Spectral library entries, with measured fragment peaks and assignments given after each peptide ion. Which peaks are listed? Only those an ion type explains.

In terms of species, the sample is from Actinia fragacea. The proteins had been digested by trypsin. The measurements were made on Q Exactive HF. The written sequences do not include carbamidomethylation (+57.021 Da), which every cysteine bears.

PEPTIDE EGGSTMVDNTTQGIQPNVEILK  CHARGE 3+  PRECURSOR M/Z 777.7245
[101.071] 22 (Imm-Q)
[129.102] 7 (y1-H2O)
[143.117] 12 (internal GI-CO)
[147.112] 10 (y1)
[159.076] 7 (a2)
[169.060] 4 (b2-H2O)
[171.112] 8 (internal GI)
[186.087] 6 (internal QG)
[212.102] 8 (internal PN)
[216.098] 6 (a3)
[230.076] 8 (internal DN)
[260.196] 9 (y2)
[299.170] 5 (internal QGI)
[313.113] 10 (b4-H2O)
[329.144] 5 (internal VDN)
[331.124] 5 (b4)
[373.279] 6 (y3)
[406.746] 11 (y7^2+)
[414.159] 15 (b5-H2O)
[440.213] 13 (internal PNVE)
[461.769] 8 (y8-H2O^2+)
[502.320] 12 (y4)
[545.200] 8 (b6-H2O)
[553.295] 14 (internal PNVEI)
[601.387] 7 (y5)
[644.266] 14 (b7-H2O)
[662.280] 10 (b7)
[666.374] 5 (internal PNVEIL)
[715.429] 7 (y6)
[812.484] 100 (y7)
[922.525] 8 (y8-H2O)
[923.515] 32 (y8-NH3)
[940.544] 20 (y8)
[974.379] 6 (b10-H2O)
[1053.623] 8 (y9)
[1110.647] 21 (y10)
[1221.684] 8 (y11-NH3)
[1238.698] 7 (y11)
[1260.504] 5 (b13-H2O)
[1278.517] 7 (b13)
Certainty: 0.99

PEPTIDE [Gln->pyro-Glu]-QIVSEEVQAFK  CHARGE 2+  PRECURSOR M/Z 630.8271
[101.071] 9 (Imm-Q)
[102.055] 10 (Imm-E)
[120.081] 47 (Imm-F)
[129.102] 37 (y1-H2O)
[130.086] 13 (y1-NH3)
[147.112] 51 (y1)
[159.112] 15 (internal VS-CO)
[169.097] 8 (internal VS-H2O)
[187.107] 29 (internal VS)
[189.086] 18 (internal SE-CO)
[197.127] 20 (a2)
[199.070] 20 (internal SE-H2O)
[200.103] 6 (internal QA)
[201.123] 31 (internal EV-CO)
[217.081] 32 (internal SE)
[229.118] 13 (internal EV)
[259.092] 9 (internal EE)
[294.180] 31 (y2)
[296.196] 7 (a3)
[324.190] 27 (b3)
[339.165] 9 (internal EVQ-H2O)
[346.124] 29 (internal SEE)
[357.175] 13 (internal EVQ)
[365.217] 34 (y3)
[393.211] 20 (b4-H2O)
[411.221] 12 (b4)
[428.212] 11 (internal EVQA)
[445.190] 12 (internal VSEE)
[475.265] 8 (y4-H2O)
[476.247] 11 (y4-NH3)
[493.274] 27 (y4)
[522.255] 11 (b5-H2O)
[592.341] 30 (y5)
[703.373] 7 (y6-H2O)
[721.384] 71 (y6)
[832.416] 8 (y7-H2O)
[850.429] 49 (y7)
[937.458] 100 (y8)
Certainty: 0.99

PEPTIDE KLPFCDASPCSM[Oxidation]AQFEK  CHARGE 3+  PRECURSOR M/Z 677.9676
[101.071] 10 (Imm-Q)
[102.055] 8 (Imm-E)
[120.080] 29 (Imm-F)
[129.102] 100 (y1-H2O)
[130.086] 8 (y1-NH3)
[133.042] 27 (Imm-C(cam))
[147.112] 29 (y1)
[242.185] 16 (b2)
[258.143] 8 (y2-H2O)
[276.154] 9 (y2)
[423.221] 19 (y3)
[520.182] 32 (internal PFCD)
[525.234] 18 (y9-CH4SO^2+)
[534.253] 10 (y4-NH3)
[557.236] 61 (y9^2+)
[591.221] 15 (internal PFCDA)
[622.314] 15 (y5)
[705.350] 10 (y6-CH4SO)
[769.346] 11 (y6)
[792.380] 27 (y7-CH4SO)
[832.396] 14 (b7)
[856.380] 24 (y7)
[901.412] 13 (b8-H2O)
[902.403] 11 (b8-NH3)
[919.428] 39 (b8)
[952.411] 16 (y8-CH4SO)
[1016.408] 24 (y8)
[1049.460] 27 (y9-CH4SO)
[1113.462] 32 (y9)
Certainty: 0.99